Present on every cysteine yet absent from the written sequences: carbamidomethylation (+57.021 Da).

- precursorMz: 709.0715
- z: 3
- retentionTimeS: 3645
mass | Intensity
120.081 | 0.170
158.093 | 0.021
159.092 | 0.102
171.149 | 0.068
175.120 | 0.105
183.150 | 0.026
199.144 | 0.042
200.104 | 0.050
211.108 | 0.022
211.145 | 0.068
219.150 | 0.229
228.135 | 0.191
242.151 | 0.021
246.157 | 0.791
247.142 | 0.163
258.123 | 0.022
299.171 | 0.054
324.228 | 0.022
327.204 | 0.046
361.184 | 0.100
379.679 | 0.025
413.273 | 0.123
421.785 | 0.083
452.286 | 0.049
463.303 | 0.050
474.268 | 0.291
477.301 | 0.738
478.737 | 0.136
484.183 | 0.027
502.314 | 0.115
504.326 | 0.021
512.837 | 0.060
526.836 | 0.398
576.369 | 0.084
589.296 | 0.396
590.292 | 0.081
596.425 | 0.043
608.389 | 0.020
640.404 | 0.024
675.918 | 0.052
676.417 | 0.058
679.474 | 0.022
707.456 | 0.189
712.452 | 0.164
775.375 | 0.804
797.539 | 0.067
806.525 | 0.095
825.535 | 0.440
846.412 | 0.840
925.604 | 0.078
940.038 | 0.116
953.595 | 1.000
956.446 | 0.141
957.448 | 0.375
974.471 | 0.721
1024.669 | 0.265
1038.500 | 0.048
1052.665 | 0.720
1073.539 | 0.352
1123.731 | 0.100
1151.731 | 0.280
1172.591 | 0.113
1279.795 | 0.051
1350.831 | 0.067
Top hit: FVVRPLLQVVQAWDLDAR (99%)
Mods: none
Calculated mass: 2124.1844 Da
Source protein: rRNA methyltransferase 3, mitochondrial (MRM3, Q9HC36)
Protein positions: 10-27
Organism: Homo sapiens
Assignments: 175.12 [y1], 246.16 [y2], 361.18 [y3], 474.27 [y4], 589.30 [y5], 775.38 [y6], 846.41 [y7], 974.47 [y8], 1073.54 [y9], 940.04 [y16²⁺], 247.14 [b2], 502.31 [b4], 712.45 [b6], 825.54 [b7], 413.27 [b7²⁺], 953.60 [b8], 477.30 [b8²⁺], 1052.67 [b9], 526.84 [b9²⁺], 1151.73 [b10], 576.37 [b10²⁺], 1279.80 [b11], 640.40 [b11²⁺], 1350.83 [b12], 675.92 [b12²⁺], 158.09 [y1-NH3], 379.68 [y6-NH3²⁺], 957.45 [y8-NH3], 478.74 [y8-H2O²⁺], 219.15 [a2], 797.54 [a7], 925.60 [a8], 1024.67 [a9], 1123.73 [a10], 171.15 [int VV-CO], 183.15 [int PL-CO], 199.14 [int VV], 200.10 [int QA], 211.15 [int PL], 228.14 [int QV], 242.15 [int LQ], 258.12 [int AW], 299.17 [int VQA], 324.23 [int PLL], 327.20 [int QVV], 452.29 [int PLLQ], 120.08 [imm F], 159.09 [imm W], 676.42 [b12²⁺ iso1]

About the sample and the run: The sample under study is from Homo sapiens. The proteins were cleaved with trypsin. The spectra were recorded with HCD fragmentation.